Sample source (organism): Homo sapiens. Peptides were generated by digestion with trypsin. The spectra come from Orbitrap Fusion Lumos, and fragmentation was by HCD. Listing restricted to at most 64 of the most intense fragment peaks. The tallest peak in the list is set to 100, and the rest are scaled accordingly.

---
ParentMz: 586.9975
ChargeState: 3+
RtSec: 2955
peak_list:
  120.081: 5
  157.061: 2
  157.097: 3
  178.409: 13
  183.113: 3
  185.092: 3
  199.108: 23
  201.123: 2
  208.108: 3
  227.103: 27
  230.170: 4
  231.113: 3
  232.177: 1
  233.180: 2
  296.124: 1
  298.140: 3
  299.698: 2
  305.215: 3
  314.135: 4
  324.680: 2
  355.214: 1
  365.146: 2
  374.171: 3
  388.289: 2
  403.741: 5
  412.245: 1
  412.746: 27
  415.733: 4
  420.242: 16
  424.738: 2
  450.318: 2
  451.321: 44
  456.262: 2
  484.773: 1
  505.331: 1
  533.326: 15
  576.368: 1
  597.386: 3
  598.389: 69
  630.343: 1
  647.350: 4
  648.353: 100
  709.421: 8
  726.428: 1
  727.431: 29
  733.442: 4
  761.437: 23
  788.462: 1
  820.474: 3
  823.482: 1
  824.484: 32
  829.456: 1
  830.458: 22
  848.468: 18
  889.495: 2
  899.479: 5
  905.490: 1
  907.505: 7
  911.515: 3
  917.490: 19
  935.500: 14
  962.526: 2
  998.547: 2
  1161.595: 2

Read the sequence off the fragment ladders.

The precursor's neutral mass is 1757.971 Da, given m/z 586.9975 and charge 3+.

Reading from the C-terminal end, the y series starts at water plus a proton (19.018):
y1 451.321: +432.303 = K(+304.21)
y2 598.389: +147.068 = F
y3 727.431: +129.042 = E
y4 824.484: +97.053 = P
y5 911.515: +87.031 = S
y6 998.547: +87.032 = S
Subtracting the last y ion from MH+: 760.43 = a stretch that the mass alone does not identify

Reading from the N-terminal end, the b series starts at a proton (1.007):
b1 420.242: +419.235 = D with the terminal +304.21
b2 533.326: +113.084 = L/I
b3 648.353: +115.027 = D
b4 761.437: +113.084 = L/I
b5 848.468: +87.031 = S
b6 935.500: +87.032 = S
b8 1161.595: +226.095 = a mass that would fit E + P
(MH+ - H2O) less the final b ion: 579.37 = a mass that would fit F + K(+304.21)

The match is the peptide (tmtpro)-DIDISSPEFK(tmtpro). Its calculated mass is 1757.970 Da. The masses do not tell L from I, so that choice is not read from the ladders.

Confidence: almost certain
Matched peaks:
  648.353 b3
  598.389 y2
  451.321 y1
  824.484 y4
  727.431 y3
  227.103 internal PE
  412.746 y4^2
  199.108 internal PE-CO
  761.437 b4
  830.458 b5-H2O
  917.490 b6-H2O
  848.468 b5
  420.242 b1
  533.326 b2
  935.500 b6
  709.421 y3-H2O
  907.505 a6
  120.081 Imm-F
  403.741 y4-H2O^2
  733.442 a4
  314.135 internal SPE
  157.097 internal SP-CO
  185.092 internal SP
  305.215 cleaved tag
  374.171 internal PEF
  911.515 y5
  820.474 a5
  183.113 internal IS-H2O
  456.262 y5^2
  299.698 y2^2
  998.547 y6
  1161.595 b8
  201.123 internal IS
  505.331 a2
  296.124 internal SPE-H2O
  630.343 b3-H2O
  355.214 y3-H2O^2